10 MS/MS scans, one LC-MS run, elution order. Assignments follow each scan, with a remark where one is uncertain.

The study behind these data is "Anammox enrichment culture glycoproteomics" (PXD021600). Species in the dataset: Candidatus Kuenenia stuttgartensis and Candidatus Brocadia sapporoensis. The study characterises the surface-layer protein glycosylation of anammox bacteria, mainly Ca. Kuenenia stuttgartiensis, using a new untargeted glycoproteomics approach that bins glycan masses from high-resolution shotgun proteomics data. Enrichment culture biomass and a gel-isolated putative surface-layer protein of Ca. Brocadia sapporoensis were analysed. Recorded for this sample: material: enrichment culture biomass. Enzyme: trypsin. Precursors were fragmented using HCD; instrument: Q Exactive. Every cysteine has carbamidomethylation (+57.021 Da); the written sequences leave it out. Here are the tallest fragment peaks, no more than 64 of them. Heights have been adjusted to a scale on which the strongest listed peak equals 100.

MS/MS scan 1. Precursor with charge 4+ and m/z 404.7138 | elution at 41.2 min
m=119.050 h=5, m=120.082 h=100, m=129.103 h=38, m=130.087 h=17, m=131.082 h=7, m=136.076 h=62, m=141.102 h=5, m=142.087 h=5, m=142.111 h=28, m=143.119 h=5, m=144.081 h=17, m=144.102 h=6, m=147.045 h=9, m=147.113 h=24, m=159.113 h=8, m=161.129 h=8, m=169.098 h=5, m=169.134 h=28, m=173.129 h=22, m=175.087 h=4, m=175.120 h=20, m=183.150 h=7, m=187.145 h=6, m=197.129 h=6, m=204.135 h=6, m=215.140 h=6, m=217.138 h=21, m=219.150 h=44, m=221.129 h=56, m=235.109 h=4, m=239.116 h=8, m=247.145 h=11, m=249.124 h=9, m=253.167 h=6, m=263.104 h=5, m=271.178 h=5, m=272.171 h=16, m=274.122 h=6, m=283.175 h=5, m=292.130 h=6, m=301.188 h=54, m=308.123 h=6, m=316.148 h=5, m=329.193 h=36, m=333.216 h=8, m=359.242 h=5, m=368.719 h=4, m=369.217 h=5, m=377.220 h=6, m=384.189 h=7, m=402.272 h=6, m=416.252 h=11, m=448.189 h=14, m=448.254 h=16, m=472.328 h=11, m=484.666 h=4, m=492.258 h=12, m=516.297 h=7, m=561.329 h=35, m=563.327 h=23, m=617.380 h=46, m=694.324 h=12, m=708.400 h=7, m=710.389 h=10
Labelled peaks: nothing assigned
Match: no peptide assigned

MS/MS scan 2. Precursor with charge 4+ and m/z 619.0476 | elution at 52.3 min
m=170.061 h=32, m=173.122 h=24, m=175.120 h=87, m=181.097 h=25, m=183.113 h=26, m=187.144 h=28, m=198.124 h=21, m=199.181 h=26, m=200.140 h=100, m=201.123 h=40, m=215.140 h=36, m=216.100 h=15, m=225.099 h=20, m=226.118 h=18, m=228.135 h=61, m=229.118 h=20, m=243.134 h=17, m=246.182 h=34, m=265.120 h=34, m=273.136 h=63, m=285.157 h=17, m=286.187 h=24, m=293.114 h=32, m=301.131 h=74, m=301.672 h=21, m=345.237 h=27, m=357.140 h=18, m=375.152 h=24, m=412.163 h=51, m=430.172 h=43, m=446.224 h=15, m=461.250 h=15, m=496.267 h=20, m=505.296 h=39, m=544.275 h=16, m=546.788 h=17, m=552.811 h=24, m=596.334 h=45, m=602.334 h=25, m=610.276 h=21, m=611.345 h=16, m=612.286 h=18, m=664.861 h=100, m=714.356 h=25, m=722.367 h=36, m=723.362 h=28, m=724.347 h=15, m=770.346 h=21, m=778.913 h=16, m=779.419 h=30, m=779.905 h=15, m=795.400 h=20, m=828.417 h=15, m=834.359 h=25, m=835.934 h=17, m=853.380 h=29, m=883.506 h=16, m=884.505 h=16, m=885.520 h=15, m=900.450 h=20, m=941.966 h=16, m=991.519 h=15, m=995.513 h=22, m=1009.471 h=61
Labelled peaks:
ion	m/z
y2^2	173.122
y1	175.120
a2	273.136
b2	301.131
y4^2	301.672
y2	345.237
b3-H2O	412.163
b3	430.172
y7^2	496.267
y8^2	552.811
y9^2	596.334
y4	602.334
y10^2	664.861
y5-NH3	714.356
y11^2	722.367
y12^2	778.913
y12^2 M+1	779.419
y13^2	835.934
y14^2	900.450
y7	991.519
Match: HYEPM[Oxidation]ENLDHSIFIEQER[Methyl]R
Reliability: 0.70
Other contenders: HYEPM[Oxidation]ENLDHSIFIEQE[Methyl]RR [0.15]
Same sequence; the site is what is uncertain.

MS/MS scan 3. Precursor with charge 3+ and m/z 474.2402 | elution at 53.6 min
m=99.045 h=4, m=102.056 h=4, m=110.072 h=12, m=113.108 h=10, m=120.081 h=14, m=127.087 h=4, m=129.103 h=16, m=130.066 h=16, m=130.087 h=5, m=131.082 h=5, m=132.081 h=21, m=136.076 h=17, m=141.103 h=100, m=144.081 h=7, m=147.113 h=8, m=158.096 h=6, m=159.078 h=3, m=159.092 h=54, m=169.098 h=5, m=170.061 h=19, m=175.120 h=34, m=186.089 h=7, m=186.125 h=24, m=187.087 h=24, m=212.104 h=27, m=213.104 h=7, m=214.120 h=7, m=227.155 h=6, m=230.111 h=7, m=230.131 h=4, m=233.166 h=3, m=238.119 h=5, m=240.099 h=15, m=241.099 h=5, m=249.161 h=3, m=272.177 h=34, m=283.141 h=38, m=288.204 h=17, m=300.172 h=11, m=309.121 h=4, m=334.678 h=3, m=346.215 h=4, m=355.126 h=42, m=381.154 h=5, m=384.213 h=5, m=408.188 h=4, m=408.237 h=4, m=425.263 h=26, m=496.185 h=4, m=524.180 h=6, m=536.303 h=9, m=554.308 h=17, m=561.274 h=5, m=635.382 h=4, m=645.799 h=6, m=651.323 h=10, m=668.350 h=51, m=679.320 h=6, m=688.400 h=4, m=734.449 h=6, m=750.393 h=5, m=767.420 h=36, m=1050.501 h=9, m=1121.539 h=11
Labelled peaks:
ion	m/z
imm E	102.056
imm H	110.072
imm W	159.092
y1	175.120
VN-CO internal	186.125
VN internal	214.120
AD[Dehydrated]A internal	240.099
a2	272.177
y2	288.204
b2	300.172
y5^2	334.678
AD[Dehydrated]AD internal	355.126
NEH internal	381.154
y6^2	384.213
y3-NH3	408.237
y3	425.263
y4	554.308
y10^2	561.274
y11-NH3^2	645.799
y5-NH3	651.323
y5	668.350
y6-NH3	750.393
y6	767.420
y9	1050.501
y10	1121.539
Match: LWAD[Dehydrated]ADVNEHLR
Reliability: 0.45
Other contenders: LWADAD[Dehydrated]VNEHLR [0.45]
Same sequence; the site is what is uncertain.

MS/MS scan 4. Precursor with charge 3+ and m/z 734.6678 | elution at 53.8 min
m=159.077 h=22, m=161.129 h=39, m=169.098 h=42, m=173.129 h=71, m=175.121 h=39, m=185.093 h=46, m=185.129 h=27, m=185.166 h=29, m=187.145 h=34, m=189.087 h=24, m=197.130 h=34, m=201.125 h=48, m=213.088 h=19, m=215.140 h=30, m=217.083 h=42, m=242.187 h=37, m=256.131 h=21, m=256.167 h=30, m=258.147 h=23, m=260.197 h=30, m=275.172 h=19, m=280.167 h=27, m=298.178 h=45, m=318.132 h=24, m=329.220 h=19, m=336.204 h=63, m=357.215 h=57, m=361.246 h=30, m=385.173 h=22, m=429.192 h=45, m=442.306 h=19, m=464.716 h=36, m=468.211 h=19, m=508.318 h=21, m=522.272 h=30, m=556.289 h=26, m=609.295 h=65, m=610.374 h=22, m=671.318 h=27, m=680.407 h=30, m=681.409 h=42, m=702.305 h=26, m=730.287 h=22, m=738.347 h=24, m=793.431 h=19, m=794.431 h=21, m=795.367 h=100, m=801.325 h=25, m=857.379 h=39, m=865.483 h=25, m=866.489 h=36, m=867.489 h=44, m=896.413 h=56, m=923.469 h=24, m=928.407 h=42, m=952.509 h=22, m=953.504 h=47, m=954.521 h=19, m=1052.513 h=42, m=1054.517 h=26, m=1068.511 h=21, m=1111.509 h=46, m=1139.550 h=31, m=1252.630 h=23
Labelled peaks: nothing assigned
Match: unidentified

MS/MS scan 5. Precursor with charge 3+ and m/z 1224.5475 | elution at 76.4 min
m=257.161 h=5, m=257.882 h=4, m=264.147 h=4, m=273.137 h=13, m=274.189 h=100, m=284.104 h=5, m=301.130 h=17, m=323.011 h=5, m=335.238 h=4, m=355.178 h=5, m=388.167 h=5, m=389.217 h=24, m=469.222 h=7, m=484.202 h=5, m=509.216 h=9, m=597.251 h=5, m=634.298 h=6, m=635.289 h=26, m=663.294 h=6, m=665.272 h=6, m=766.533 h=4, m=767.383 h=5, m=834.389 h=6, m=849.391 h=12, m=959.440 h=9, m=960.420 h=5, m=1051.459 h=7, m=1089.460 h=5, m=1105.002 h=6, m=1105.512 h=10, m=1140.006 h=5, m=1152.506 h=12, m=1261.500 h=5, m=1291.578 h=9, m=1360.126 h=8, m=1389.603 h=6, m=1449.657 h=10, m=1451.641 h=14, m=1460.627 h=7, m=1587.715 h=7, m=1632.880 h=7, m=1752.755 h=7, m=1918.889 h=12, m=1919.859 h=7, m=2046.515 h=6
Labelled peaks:
ion	m/z
y2-NH3	257.161
a2	273.137
y2	274.189
b2-NH3	284.104
b2	301.130
b3	388.167
y3	389.217
HPFS internal	469.222
b4-H2O	484.202
y5	634.298
b5	665.272
y17^2	959.440
b8	1089.460
y20^2	1105.002
y20^2 M+1	1105.512
b10	1261.500
y13	1449.657
b26-H2O^2	1451.641
b26^2	1460.627
Match: NWSNYTWHGDQAPGHPFSHGLQTSDVDMNDVR with an M+3 precursor
Reliability: 0.50
Other contenders: NWSNYTWHGDQAPGHPFSHGLQTSDVDMN[Deamidated]DVR with an M+2 precursor [0.35]
Either deamidation, or the instrument picked a heavier isotope.

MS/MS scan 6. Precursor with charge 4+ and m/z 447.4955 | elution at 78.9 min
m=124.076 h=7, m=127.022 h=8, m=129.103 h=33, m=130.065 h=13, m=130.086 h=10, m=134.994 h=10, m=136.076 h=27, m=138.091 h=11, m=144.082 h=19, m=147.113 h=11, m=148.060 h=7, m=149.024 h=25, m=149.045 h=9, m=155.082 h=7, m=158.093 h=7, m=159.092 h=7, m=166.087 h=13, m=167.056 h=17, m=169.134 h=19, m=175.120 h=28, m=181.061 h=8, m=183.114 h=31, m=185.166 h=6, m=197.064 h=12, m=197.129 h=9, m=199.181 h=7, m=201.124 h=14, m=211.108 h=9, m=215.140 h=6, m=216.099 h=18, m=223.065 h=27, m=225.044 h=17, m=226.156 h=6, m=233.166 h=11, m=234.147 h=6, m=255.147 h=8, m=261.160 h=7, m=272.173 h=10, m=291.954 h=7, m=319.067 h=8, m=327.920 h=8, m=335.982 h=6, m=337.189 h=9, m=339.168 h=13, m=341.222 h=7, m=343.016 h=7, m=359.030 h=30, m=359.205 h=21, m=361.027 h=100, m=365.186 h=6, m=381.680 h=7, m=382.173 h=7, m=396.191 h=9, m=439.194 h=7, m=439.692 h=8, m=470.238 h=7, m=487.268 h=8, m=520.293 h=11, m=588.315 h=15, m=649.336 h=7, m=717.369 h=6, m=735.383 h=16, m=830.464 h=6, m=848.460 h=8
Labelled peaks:
ion	m/z
y1-NH3	158.093
y1	175.120
a2	201.124
b2-H2O	211.108
y2-NH3	255.147
y2	272.173
b3-H2O	339.168
y3	359.205
b4-H2O	396.191
y4-NH3	470.238
y4	487.268
y5	588.315
y6-H2O	717.369
y6	735.383
y7-H2O	830.464
y7	848.460
Match: EVQGPVSQILFTQSPR with an M+1 precursor
Reliability: 0.90
Chemical formula: C79H128N22O25; Intensity explained: 22%; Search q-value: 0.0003

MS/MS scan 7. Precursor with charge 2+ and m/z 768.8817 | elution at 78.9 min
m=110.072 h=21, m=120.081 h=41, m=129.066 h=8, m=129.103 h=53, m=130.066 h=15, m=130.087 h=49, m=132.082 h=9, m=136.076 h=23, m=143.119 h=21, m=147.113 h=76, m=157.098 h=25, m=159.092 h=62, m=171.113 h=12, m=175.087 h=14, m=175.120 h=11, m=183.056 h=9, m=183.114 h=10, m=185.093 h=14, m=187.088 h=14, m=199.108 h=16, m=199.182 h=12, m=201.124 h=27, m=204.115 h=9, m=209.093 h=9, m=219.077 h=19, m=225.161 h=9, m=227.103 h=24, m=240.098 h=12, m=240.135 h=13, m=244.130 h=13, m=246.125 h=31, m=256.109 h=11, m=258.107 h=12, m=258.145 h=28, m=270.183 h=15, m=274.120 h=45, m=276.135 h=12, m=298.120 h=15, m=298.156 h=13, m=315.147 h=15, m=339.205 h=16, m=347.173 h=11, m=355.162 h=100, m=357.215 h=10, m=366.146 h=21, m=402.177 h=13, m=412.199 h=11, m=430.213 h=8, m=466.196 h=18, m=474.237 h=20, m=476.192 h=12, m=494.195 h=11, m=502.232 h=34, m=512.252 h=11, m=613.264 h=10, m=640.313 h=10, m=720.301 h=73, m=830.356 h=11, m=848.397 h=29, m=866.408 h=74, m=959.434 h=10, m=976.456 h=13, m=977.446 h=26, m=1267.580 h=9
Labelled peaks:
ion	m/z
imm F	120.081
a2	129.103
y1-NH3	130.087
y1	147.113
b2	157.098
imm W	159.092
GIS-H2O internal	240.135
GIS internal	258.145
b3	270.183
b4-H2O	339.205
y2-H2O	347.173
QPE internal	355.162
b4	357.215
SWQ internal	402.177
WQP internal	412.199
PEQF internal	502.232
y3	512.252
y4	640.313
PEQFW[Dioxidation] internal	720.301
y6-H2O	848.397
y6	866.408
y7-H2O	976.456
y7-NH3	977.446
y9	1267.580
Match: VGISWQPEQFW[Dioxidation]K
Reliability: 0.90
Chemical formula: C73H101N17O20; Intensity explained: 57%; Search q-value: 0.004

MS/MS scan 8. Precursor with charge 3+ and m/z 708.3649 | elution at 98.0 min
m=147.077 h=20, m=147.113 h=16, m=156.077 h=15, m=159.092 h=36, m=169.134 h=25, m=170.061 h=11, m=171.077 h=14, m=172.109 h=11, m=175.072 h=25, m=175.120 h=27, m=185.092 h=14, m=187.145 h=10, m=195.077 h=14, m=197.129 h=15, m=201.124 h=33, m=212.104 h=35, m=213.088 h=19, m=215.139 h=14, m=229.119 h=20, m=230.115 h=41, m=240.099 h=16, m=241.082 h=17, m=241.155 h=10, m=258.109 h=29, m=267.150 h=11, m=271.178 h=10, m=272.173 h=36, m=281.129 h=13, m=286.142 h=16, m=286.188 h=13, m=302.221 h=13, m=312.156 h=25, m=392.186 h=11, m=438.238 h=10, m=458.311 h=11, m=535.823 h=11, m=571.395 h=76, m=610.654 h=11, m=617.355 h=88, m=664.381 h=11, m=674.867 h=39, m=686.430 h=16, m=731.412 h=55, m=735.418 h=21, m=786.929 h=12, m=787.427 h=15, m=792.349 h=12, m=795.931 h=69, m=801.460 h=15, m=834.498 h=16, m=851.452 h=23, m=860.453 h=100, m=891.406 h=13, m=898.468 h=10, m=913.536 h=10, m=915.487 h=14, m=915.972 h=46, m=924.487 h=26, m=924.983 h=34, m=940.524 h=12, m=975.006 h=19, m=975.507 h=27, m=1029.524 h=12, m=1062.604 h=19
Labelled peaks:
ion	m/z
a2	147.077
y1-NH3	172.109
b2	175.072
LD-CO internal	201.124
TQ-H2O internal	212.104
LD internal	229.119
TQ internal	230.115
b3-H2O	258.109
y2-NH3	271.178
DLG internal	286.142
LDY internal	392.186
y4	458.311
y9^2	535.823
y5	571.395
y10^2	617.355
y11^2	674.867
y6	686.430
y12^2	731.412
y13-H2O^2	786.929
y13-NH3^2	787.427
y13^2	795.931
y7	801.460
y14-H2O^2	851.452
y14^2	860.453
y15-H2O^2	915.487
y15-NH3^2	915.972
y15^2	924.487
y15^2 M+1	924.983
y8-NH3	940.524
y16^2	975.006
y16^2 M+1	975.507
Match: SSTQEELDYLRDDLGLVR[Methyl]
Reliability: 0.80

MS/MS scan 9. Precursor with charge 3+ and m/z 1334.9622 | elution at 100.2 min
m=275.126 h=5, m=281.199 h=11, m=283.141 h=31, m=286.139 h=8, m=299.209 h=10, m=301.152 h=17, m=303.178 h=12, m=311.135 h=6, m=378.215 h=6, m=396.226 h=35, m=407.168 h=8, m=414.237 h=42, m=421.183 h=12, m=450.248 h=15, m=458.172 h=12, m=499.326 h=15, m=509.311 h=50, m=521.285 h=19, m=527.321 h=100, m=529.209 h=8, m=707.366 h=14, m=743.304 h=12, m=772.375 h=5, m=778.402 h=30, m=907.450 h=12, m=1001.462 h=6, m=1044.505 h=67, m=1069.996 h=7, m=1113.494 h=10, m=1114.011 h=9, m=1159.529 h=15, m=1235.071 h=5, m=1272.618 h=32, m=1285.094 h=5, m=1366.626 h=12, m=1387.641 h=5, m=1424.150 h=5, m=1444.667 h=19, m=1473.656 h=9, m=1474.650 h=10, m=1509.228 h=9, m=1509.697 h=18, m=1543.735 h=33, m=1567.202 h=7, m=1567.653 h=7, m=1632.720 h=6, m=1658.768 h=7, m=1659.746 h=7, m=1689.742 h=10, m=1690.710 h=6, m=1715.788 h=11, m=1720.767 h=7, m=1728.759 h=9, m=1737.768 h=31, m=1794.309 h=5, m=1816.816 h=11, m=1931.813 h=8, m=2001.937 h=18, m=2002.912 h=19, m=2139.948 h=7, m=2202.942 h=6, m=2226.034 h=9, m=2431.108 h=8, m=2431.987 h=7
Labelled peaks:
ion	m/z
b3	286.139
GKL internal	299.209
DGK internal	301.152
y3	303.178
b4-H2O	396.226
b4	414.237
y4	450.248
PNMD internal	458.172
a5	499.326
b5-H2O	509.311
y5	521.285
b5	527.321
PNMDA internal	529.209
y6	707.366
y14^2	772.375
y7	778.402
y8	907.450
y19^2	1001.462
y9	1044.505
y20^2	1069.996
y21^2	1113.494
y10	1159.529
y11	1272.618
y24^2	1285.094
y25^2	1366.626
y12	1387.641
y26^2	1424.150
y13	1444.667
y27^2	1473.656
y14	1543.735
y15	1658.768
y16	1715.788
y32-H2O^2	1728.759
y32^2	1737.768
y33^2	1794.309
y17	1816.816
y19	2001.937
y21	2226.034
Match: IDGKLPNMDAVDYTLESHGQTGDVGDLDHEAWAFAGR with an M+2 precursor
Reliability: 0.99
Chemical formula: C173H258N48O60S; Intensity explained: 74%; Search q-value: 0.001

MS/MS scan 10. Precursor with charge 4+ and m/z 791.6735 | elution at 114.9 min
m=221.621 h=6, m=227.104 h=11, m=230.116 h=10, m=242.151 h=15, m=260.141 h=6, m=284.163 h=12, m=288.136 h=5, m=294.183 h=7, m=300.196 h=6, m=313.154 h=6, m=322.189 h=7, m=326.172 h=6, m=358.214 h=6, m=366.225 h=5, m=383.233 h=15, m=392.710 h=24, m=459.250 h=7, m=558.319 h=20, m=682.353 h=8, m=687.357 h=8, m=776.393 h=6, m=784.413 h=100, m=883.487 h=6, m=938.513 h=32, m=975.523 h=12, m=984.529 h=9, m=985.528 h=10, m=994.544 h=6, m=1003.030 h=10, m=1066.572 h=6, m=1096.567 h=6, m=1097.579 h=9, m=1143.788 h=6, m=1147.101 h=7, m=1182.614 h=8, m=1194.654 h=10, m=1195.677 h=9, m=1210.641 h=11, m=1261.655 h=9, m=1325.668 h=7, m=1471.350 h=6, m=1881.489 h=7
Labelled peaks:
ion	m/z
EP internal	227.104
QT internal	230.116
IQ internal	242.151
TW-CO internal	260.141
TW internal	288.136
b3	300.196
y2	322.189
VPE internal	326.172
b4-H2O	383.233
y6^2	392.710
y3	459.250
y4	558.319
PLGREE internal	682.353
y5	687.357
y6	784.413
y7	883.487
y16^2	938.513
y8	984.529
y8 M+1	985.528
y17^2	1003.030
y10	1194.654
y21^2	1210.641
Match: VISTIQTGATWEPLGREEPLTVPEVHFR with an M+1 precursor
Reliability: 0.45
Other contenders: VISTIQ[Deamidated]TGATWEPLGREEPLTVPEVHFR [0.15]